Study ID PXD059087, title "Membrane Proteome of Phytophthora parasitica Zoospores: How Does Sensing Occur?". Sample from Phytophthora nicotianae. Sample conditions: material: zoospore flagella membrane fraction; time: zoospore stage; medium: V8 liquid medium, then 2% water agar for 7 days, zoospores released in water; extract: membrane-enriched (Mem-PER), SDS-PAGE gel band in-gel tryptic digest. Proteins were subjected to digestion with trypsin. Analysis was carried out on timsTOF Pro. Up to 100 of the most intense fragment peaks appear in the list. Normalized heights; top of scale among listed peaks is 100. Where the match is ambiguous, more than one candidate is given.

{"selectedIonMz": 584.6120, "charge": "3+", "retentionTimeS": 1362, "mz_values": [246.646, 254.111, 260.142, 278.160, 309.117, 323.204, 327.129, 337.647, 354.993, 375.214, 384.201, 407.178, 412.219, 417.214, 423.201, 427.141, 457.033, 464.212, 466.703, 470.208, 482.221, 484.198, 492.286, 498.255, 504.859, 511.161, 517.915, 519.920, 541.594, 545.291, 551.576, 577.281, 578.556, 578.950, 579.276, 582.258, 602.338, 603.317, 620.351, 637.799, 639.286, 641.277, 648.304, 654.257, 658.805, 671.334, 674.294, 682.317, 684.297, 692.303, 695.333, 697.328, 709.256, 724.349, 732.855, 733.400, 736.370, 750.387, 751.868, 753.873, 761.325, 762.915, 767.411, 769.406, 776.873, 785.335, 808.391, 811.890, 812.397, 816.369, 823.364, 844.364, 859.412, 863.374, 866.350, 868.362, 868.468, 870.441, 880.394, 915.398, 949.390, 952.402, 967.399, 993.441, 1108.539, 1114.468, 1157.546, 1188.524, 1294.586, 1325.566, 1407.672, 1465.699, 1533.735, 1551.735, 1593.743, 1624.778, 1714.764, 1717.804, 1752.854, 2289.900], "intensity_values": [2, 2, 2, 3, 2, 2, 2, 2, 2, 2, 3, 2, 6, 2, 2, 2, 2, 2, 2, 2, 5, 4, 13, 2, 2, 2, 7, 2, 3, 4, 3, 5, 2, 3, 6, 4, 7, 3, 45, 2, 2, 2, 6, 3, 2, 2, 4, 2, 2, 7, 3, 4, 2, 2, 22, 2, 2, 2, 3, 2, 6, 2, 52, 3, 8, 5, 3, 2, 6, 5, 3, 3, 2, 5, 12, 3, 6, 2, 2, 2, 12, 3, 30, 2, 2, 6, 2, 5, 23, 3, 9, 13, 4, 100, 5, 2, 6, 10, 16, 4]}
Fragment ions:
492.29: y4+
246.65: y4++
620.35: y5+
767.41: y6+
868.47: y7+
1157.55: y9+
579.28: y9++
1294.59: y10+
1407.67: y11+
732.86: y12++
1551.74: y13+
517.92: y13+++
811.89: y14++
541.59: y14+++
260.14: y2-H2O+
602.34: y5-H2O+
603.32: y5-NH3+
750.39: y6-NH3+
639.29: y10-NH3++
695.33: y11-H2O++
724.35: y12-NH3++
1533.74: y13-H2O+
327.13: b4-H2O+
577.28: b6-H2O+
692.30: b7-H2O+
866.35: b8-H2O+
967.40: b9-H2O+
484.20: b9-H2O++
1114.47: b10-H2O+
423.20: GIHD internal
427.14: HDC[+71.0371] internal
Assignment: EASGIHDC[+71.0371]TFQTIMK
Certainty: favoured, 75%
Not ruled out: something else (outside chance, 25%)